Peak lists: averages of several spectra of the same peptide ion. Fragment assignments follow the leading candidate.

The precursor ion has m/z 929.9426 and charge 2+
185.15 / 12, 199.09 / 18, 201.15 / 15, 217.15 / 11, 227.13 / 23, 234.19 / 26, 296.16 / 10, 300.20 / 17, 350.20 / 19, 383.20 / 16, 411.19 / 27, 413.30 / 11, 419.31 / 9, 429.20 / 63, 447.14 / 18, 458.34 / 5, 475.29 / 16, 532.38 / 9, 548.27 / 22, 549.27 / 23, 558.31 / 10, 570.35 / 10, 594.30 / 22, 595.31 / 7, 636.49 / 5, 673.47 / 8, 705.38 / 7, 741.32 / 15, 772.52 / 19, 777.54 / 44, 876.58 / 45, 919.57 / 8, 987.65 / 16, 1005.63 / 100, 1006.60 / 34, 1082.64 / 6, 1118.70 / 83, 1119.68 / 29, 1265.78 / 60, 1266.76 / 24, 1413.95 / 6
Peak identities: y2 (234.19), y7 (777.54), y8 (876.58), y9 (1005.63), y10 (1118.70), y11 (1265.78), b4 (447.14), b5 (594.30), b6 (741.32), b9 (1082.64), y9-H2O (987.65), b2-H2O (227.13), b4-H2O (429.20), a2 (217.15), a4 (419.31), b5 iso1 (595.31), y9 iso1 (1006.60), y10 iso1 (1119.68), y11 iso1 (1266.76)
Top hit: EDSDFFIEVMDIALSK (0.90)
Bonds covered: 7 of 15; Order not fixed by the main ion series: E1-D4, M10-L14, S15-K16

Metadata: Species of origin: Zea mays. For these spectra the fragmentation method was HCD. Fragments were measured at unit resolution, so match them within 0.5 m/z.